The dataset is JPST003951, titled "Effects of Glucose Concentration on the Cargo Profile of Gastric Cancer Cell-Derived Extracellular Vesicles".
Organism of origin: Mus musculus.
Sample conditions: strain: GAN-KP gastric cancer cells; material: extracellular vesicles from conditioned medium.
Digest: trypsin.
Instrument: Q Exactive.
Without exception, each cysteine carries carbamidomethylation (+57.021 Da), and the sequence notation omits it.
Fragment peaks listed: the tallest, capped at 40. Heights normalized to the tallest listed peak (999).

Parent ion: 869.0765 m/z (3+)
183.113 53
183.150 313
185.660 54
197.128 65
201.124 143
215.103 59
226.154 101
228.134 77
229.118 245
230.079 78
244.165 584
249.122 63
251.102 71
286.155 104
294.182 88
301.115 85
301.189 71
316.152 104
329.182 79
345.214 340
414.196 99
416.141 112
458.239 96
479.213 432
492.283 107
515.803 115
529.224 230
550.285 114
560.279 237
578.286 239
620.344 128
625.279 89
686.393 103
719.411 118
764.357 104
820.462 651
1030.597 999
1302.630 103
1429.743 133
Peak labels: 244.165 y_2 +PK, 345.214 y_3 +T, 492.283 y_4 +F, 620.344 y_5 +Q, 719.411 y_6 +V, 820.462 y_7 +T, 1030.597 y_9 +PI, 515.803 y_9 2+, 229.118 b_2 +LD, 414.196 b_4 +AN, 529.224 b_5 +D, 226.154 y_2-H2O, 625.279 b_6-NH3, 201.124 a_2, 228.134 int VQ, 230.079 int ND, 249.122 int FT, 301.115 int DAN, 329.182 int TVQ, 416.141 int DAND, 686.393 int PITVQF
Top candidate: LDANDLGGPCSSNCNPITVQFTPK
Confidence in the match: highly likely, 90%
Calculated mass: 2604.1948 Da; Error: +4.9 ppm; Matched intensity: 65%; Bond coverage: 10 of 23; Taxon: Mus musculus; Precursor neutral mass: 2604.208 Da; Residues the ladder does not order: L1-D2, A3-N4, L6-N15, P16-I17, P23-K24